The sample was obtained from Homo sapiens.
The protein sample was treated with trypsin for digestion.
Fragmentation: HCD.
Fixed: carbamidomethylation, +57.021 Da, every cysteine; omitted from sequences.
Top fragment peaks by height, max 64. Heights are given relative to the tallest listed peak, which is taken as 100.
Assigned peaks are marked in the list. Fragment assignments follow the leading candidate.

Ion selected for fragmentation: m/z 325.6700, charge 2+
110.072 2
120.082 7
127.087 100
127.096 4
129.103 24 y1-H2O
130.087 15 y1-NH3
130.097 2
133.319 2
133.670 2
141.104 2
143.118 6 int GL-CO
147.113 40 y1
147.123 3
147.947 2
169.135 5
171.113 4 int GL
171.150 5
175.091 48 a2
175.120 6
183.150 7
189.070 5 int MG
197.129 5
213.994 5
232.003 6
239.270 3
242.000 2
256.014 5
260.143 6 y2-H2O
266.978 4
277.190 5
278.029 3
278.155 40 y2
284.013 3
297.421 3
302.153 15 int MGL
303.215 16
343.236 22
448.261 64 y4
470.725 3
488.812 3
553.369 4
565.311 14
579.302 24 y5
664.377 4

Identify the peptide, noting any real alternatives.
AMGLMK (strong)

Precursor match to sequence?
Theoretical m/z = 325.6718, thus error = -5.7 ppm.